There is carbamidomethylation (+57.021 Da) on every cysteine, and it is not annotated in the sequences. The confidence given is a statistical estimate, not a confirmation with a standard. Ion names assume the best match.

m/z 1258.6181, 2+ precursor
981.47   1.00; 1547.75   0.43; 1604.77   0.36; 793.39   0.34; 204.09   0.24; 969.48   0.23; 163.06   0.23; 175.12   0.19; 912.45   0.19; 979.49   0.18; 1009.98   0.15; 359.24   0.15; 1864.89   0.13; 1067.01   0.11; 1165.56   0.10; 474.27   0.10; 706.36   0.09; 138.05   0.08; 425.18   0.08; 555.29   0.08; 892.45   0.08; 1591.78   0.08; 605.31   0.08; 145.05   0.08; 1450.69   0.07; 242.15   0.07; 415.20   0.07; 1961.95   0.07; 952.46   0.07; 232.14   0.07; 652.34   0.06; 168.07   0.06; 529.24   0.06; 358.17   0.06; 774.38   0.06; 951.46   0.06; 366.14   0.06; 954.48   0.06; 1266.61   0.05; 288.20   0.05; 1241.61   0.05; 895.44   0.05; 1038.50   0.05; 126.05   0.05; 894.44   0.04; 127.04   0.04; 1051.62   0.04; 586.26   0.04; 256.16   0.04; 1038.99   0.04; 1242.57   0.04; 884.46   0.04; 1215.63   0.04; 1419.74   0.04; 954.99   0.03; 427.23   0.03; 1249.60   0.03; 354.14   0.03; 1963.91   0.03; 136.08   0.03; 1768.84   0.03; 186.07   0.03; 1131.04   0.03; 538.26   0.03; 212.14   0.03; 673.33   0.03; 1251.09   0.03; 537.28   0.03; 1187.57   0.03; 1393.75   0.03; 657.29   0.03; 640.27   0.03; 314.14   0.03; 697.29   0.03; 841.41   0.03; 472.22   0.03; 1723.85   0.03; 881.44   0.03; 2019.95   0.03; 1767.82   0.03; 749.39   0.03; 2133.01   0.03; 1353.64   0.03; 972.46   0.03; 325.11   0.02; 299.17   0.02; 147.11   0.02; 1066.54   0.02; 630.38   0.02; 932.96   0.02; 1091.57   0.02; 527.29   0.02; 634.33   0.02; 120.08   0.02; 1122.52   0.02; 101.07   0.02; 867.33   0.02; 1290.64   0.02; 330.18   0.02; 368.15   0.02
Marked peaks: [(101.07, "immonium Q"), (136.08, "immonium Y"), (175.12, "y1"), (242.15, "internal LQ"), (256.16, "b3"), (288.20, "y2"), (299.17, "internal LQG"), (358.17, "internal PPY"), (359.24, "y3"), (415.20, "internal GPPY"), (472.22, "internal PSTW"), (474.27, "y4"), (527.29, "a7"), (537.28, "b7-H2O"), (538.26, "b7-NH3"), (555.29, "b7"), (605.31, "y5"), (634.33, "b8-H2O"), (652.34, "b8"), (706.36, "y6"), (749.39, "b9"), (774.38, "y14++"), (793.39, "y7"), (884.46, "a10"), (892.45, "y8"), (894.44, "b10-H2O"), (895.44, "b10-NH3"), (912.45, "b10"), (932.96, "y17++"), (951.46, "b11-H2O"), (952.46, "b11-NH3"), (969.48, "b11"), (972.46, "y18-H2O++"), (979.49, "y9"), (981.47, "y18++"), (1009.98, "y19++"), (1038.50, "y20++"), (1066.54, "b12"), (1067.01, "y21++"), (1122.52, "y22-NH3++"), (1131.04, "y22++"), (1165.56, "y10"), (1187.57, "y23++"), (1249.60, "prec-H2O++"), (1266.61, "y11"), (1353.64, "y12"), (1450.69, "y13"), (1547.75, "y14"), (1604.77, "y15"), (1723.85, "b18"), (1864.89, "y17"), (1961.95, "y18"), (2133.01, "y21")]
Leading candidate: AALQGGGPPYGPPSTWSVSTMDALR
Confidence: firm, 99%
Elemental formula: C111H170N30O35S; Theoretical neutral mass: 2515.2166 Da; Protein: Mesothelin (MSLN, Q13421); Organism: Homo sapiens; Observed mass: 2515.222 Da; Order not shown by the fragments: none

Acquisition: The sample was obtained from Homo sapiens. The sample was digested using trypsin. Method used for fragmentation: HCD.